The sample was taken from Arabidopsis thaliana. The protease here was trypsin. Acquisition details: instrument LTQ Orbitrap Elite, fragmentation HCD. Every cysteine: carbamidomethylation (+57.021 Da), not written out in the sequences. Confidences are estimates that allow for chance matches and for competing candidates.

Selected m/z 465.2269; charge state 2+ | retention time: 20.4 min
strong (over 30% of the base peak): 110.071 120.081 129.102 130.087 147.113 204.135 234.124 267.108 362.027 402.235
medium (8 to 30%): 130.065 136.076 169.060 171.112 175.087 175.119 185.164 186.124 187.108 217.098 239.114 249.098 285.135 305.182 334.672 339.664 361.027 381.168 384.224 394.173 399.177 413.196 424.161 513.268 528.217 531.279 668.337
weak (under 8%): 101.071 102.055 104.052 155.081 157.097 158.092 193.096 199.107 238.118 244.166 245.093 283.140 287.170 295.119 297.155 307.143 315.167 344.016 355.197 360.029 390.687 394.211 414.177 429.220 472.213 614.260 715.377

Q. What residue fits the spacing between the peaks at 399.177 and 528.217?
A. Gap: 129.040 | Match: glutamate (E) | Residue mass: 129.043

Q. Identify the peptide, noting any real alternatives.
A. NFHEPTGK
P(correct): 99%
Not ruled out: nothing close

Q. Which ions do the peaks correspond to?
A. 129.102 (y1-H2O), 110.071 (imm H), 402.235 (y4), 120.081 (imm F), 204.135 (y2), 234.124 (a2), 130.087 (y1-NH3), 267.108 (internal HE), 147.113 (y1), 513.268 (y5-H2O), 305.182 (y3), 334.672 (y6++), 399.177 (b3), 285.135 (internal FH), 239.114 (internal HE-CO), 381.168 (b3-H2O), 187.108 (y2-NH3), 186.124 (y2-H2O), 531.279 (y5), 249.098 (internal HE-H2O), 384.224 (y4-H2O), 528.217 (b4), 668.337 (y6), 171.112 (internal PT-CO), 199.107 (internal PT), 102.055 (imm E), 414.177 (internal FHE), 245.093 (b2-NH3), 287.170 (y3-H2O)

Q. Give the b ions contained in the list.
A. b3 and b4.

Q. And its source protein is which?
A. Probable cysteine protease RDL3 (RDL3, Q9LXW3), residues 328 to 335 (shared; other genes: 4).

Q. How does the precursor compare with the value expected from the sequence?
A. -1.1 ppm, based on a calculated m/z of 465.2274.